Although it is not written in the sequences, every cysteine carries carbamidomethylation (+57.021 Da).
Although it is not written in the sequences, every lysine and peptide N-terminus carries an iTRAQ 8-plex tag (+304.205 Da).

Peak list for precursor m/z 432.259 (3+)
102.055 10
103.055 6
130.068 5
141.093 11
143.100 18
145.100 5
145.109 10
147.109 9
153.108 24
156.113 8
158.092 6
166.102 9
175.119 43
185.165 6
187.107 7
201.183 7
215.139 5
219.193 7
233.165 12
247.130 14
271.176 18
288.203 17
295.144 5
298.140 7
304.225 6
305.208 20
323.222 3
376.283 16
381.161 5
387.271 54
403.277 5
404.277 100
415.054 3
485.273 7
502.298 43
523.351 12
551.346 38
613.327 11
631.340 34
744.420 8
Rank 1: VFLEN[Deamidated]VIR
Reliability: 99%
Modifications: deamidation on N5; Calculated mass: 1293.7599 Da; Explained intensity: 66%; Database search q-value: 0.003
Peak assignments: {"102.055": "immonium E", "158.092": "y_1-NH3", "175.119": "y_1", "271.176": "y_2-NH3", "288.203": "y_2", "376.283": "a_1", "387.271": "y_3", "404.277": "b_1", "485.273": "y_4-NH3", "502.298": "y_4", "523.351": "a_2", "551.346": "b_2", "613.327": "y_5-H2O", "631.340": "y_5", "744.420": "y_6"}

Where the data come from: Peptides were generated by digestion with trypsin. Analysis was carried out on Q Exactive.